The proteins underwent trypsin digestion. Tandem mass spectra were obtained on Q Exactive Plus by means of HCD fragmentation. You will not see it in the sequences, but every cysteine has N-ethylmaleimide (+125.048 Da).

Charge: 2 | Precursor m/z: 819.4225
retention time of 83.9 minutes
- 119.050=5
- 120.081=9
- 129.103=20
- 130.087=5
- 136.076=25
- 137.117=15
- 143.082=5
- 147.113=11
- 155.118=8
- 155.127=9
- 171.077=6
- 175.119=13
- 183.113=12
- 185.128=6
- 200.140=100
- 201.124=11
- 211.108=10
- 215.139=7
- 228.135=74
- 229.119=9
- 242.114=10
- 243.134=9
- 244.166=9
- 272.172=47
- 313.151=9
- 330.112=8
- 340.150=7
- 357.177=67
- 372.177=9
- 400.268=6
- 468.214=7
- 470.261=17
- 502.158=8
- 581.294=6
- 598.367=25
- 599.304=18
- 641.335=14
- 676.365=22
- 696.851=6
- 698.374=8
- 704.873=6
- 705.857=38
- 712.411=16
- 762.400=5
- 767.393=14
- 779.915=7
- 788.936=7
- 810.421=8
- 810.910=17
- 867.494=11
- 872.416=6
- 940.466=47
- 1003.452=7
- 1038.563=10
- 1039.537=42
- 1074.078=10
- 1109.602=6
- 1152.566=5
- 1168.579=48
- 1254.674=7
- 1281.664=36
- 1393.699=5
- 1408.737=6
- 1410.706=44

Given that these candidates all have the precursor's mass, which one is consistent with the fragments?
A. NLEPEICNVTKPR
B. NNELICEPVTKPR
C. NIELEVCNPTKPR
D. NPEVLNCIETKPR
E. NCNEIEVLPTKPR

It is C, NIELEVCNPTKPR. b and y ions with a match: 10 for A, 4 for B, 18 for C, 4 for D and 5 for E.

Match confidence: 0.99
Annotated peaks:
y1: 175.119
a2: 200.140
internal EV-CO: 201.124
b2-NH3: 211.108
internal IE-CO: 215.139
b2: 228.135
internal EV: 229.119
internal IE: 243.134
y2: 272.172
internal NPT: 313.151
b3-NH3: 340.150
b3: 357.177
internal ELE: 372.177
y3: 400.268
b4: 470.261
b5-H2O: 581.294
y5: 598.367
b5: 599.304
y10²⁺: 641.335
y11-H2O²⁺: 696.851
b6: 698.374
y11²⁺: 705.857
y6: 712.411
y12²⁺: 762.400
prec-H2O²⁺: 810.421
prec-NH3²⁺: 810.910
y7: 940.466
y8: 1039.537
y9: 1168.579
y10: 1281.664
y11: 1410.706